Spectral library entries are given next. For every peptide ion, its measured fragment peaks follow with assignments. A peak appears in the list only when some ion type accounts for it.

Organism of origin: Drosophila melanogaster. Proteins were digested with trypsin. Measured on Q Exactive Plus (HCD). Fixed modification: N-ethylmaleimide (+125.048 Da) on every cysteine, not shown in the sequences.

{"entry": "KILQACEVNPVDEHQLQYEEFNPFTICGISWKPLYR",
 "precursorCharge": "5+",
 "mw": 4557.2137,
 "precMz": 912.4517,
 "x": [903.474, 1036.017, 1246.592, 602.652, 548.319, 781.413, 1124.577, 960.496, 1010.533, 1117.549, 1182.071, 1347.689, 854.946, 949.529, 674.347, 971.988, 1377.149, 1034.029, 1320.126, 1119.641, 1145.556, 1368.623, 915.445, 731.391, 730.891, 676.413, 894.467, 422.155, 1561.822, 1460.777, 862.491, 346.176, 1098.549, 1238.084, 1090.038, 1027.503, 328.165, 1108.549, 1107.554, 640.666, 963.474, 554.366, 1244.600],
 "rel_int": [100.0, 40.0, 34.6, 28.8, 26.0, 24.3, 20.3, 18.0, 16.6, 16.5, 16.0, 15.9, 14.0, 13.8, 13.5, 13.1, 10.5, 9.4, 9.1, 8.8, 8.4, 8.4, 7.8, 7.7, 7.6, 6.5, 6.1, 5.7, 5.6, 5.5, 5.3, 5.3, 5.3, 5.1, 4.8, 4.8, 4.4, 3.9, 3.7, 3.4, 3.4, 3.3, 3.2],
 "ion": ["y14 2+", "b17 2+", "b20 2+", "y14 3+", "y4", "y12 2+", "b9", "y15 2+", "b8", "b18 2+", "b19 2+", "y10", "y13 2+", "y7", "y10 2+", "b16 2+", "b22 2+", "y16 2+", "b21 2+", "y9", "y27 3+", "b22-NH3 2+", "b15 2+", "y11 2+ M+1", "y11 2+", "y5", "y14-H2O 2+", "YEE internal", "y12", "y11", "y6", "PFT internal", "y17 2+", "b20-NH3 2+", "y17-NH3 2+", "b17-NH3 2+", "PFT-H2O internal", "b18-H2O 2+", "b9-NH3", "y15 3+", "b16-NH3 2+", "b5", "y19 2+"]}
Reliability: 99%

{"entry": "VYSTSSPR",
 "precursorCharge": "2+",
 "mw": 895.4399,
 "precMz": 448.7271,
 "x": [235.144, 634.316, 72.082, 136.076, 263.139, 797.378, 175.119, 547.285, 446.236, 70.066, 439.723, 251.103, 390.186, 359.204, 255.145, 189.087, 779.367, 74.061, 616.307],
 "rel_int": [100.0, 95.7, 73.4, 67.6, 24.2, 17.2, 11.8, 10.3, 10.1, 7.6, 5.9, 4.6, 4.5, 4.5, 3.9, 3.6, 3.6, 3.6, 3.1],
 "ion": ["a2", "y6", "V immonium", "Y immonium", "b2", "y7", "y1", "y5", "y4", "P immonium", "prec-H2O 2+", "YS internal", "y7-H2O 2+", "y3", "y2-NH3", "ST internal", "y7-H2O", "T immonium", "y6-H2O"]}
Reliability: 99%

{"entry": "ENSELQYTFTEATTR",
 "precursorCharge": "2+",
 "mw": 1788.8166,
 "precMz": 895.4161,
 "x": [1089.521, 926.458, 1217.580, 825.411, 1330.665, 442.157, 678.343, 313.114, 448.252, 460.168, 217.082, 555.242, 199.072, 226.082, 244.093, 1200.556, 175.119, 331.125, 577.295, 377.215, 242.150, 573.250, 1546.733, 846.359, 330.166, 1459.700, 1199.566, 276.167, 1071.515, 701.311, 443.141, 136.076, 545.257, 243.134, 314.099, 886.414, 864.375, 556.230, 312.156, 371.193, 215.139, 684.290, 202.083, 600.291],
 "rel_int": [100.0, 78.5, 76.7, 36.9, 36.9, 33.7, 27.8, 22.6, 20.7, 17.0, 15.9, 14.8, 14.6, 13.5, 13.0, 12.0, 11.7, 11.7, 11.3, 10.1, 9.5, 8.7, 8.3, 8.0, 7.9, 7.6, 5.8, 5.5, 5.3, 5.1, 4.9, 4.9, 4.6, 4.5, 4.3, 4.3, 4.2, 4.0, 4.0, 3.8, 3.7, 3.7, 3.6, 3.6],
 "ion": ["y9", "y8", "y10", "y7", "y11", "b4-H2O", "y6", "b3-H2O", "y4", "b4", "SE internal", "b5-H2O", "SE-H2O internal", "b2-H2O", "b2", "y10-NH3", "y1", "b3", "y5", "y3", "LQ internal", "b5", "y13", "b7-H2O", "SEL internal", "y12", "y10-H2O", "y2", "y9-H2O", "b6", "b4-NH3", "Y immonium", "a5", "EL internal", "b3-NH3", "prec-H2O 2+", "b7", "b5-NH3", "SEL-H2O internal", "ELQ internal", "EL-CO internal", "b6-NH3", "NS internal", "y10-H2O 2+"]}
Reliability: 99%

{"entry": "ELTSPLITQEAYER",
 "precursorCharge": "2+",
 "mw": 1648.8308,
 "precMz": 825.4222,
 "x": [1219.632, 896.411, 610.320, 1009.495, 215.139, 243.134, 1306.668, 211.144, 413.203, 175.119, 326.171, 1407.711, 538.263, 653.835, 225.124, 171.077, 1122.578, 183.149, 795.362, 298.176, 344.182, 467.225, 667.308, 623.342, 136.076, 324.229, 510.257, 304.161, 189.086, 399.223],
 "rel_int": [100.0, 87.6, 52.9, 46.0, 39.9, 30.0, 28.4, 20.9, 20.9, 20.7, 19.8, 18.0, 14.2, 14.1, 13.2, 12.3, 12.2, 12.0, 11.4, 10.6, 10.4, 9.7, 9.6, 7.9, 7.0, 6.9, 6.7, 6.4, 5.4, 5.3],
 "ion": ["y10", "y7", "y10 2+", "y8", "a2", "b2", "y11", "PL internal", "b4-H2O", "y1", "b3-H2O", "y12", "y4", "y11 2+", "b2-H2O", "TS-H2O internal", "y9", "PL-CO internal", "y6", "SPL internal", "b3", "y3", "y5", "b6-H2O", "Y immonium", "PLI internal", "b5-H2O", "y2", "TS internal", "LTSP internal"]}
Reliability: 99%